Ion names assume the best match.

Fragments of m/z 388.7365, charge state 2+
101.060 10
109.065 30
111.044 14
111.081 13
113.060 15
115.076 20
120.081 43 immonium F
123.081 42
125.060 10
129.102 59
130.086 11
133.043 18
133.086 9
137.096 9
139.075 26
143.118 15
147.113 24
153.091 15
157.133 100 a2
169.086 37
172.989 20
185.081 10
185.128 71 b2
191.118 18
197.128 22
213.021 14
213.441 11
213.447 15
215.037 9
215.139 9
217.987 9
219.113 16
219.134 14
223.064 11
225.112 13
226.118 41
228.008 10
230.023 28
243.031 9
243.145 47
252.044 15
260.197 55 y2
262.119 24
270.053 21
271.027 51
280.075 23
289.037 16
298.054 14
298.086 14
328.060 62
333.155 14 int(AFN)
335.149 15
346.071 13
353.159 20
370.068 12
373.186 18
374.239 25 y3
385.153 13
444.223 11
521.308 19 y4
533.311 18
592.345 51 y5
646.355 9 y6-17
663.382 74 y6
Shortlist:
#1 IAAFNKI (confidence 99%)
Modifications: none | Precursor error: -1.0 ppm | Observed mass: 775.458 Da

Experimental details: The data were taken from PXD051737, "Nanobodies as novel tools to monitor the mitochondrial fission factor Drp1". Sample organism: Homo sapiens. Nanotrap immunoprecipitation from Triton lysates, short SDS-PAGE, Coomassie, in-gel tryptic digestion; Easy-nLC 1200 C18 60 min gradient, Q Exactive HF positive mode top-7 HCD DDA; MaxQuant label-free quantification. The sample: strain: U2OS; material: cell lysate pull-down (bound fraction); extract: nanotrap immunoprecipitation. Protease: trypsin. The instrument used was Q Exactive HF. Note that fragments of known charge are reported as if singly charged.